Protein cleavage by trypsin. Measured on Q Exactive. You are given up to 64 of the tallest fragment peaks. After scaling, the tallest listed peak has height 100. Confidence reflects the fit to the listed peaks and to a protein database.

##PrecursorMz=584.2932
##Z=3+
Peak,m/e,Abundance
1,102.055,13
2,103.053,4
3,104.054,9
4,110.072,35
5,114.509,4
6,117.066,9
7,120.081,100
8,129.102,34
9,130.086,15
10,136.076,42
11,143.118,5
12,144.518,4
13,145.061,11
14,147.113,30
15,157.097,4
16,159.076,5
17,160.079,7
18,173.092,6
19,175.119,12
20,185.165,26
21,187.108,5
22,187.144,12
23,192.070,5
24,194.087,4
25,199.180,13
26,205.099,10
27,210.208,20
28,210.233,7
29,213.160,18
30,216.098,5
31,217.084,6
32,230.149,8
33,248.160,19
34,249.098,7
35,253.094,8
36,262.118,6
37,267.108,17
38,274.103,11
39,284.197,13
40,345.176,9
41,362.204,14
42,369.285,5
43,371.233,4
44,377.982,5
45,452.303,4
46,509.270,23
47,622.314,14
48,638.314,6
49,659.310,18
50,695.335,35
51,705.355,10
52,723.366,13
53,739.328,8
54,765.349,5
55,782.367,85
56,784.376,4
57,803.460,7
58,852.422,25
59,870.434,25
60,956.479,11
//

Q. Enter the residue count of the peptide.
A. Length: 15 residues.

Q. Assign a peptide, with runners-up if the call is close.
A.
  LLEHETFVSGEFNTK - 0.99

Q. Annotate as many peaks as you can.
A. y_1 +K (147.113), y_2 +T (248.160), y_3 +N (362.204), y_4 +F (509.270), y_5 +E (638.314), y_6 +G (695.335), y_7 +S (782.367), b_5 (622.314), b_6 +T (723.366), b_7 +F (870.434), y_1-H2O (129.102), y_1-NH3 (130.086), y_2-H2O (230.149), y_3-NH3 (345.176), y_3-NH3^2 (173.092), b_6-H2O (705.355), b_7-H2O (852.422), a_2 (199.180), internal-SG-CO (117.066), internal-SG (145.061), internal-VS (187.108), internal-NT (216.098), internal-EH-H2O (249.098), internal-FN (262.118), internal-EH (267.108), internal-SGE (274.103), imm E (102.055), imm H (110.072), imm F (120.081)

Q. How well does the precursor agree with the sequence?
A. theoretical_mz=584.2931; error=+0.2 ppm.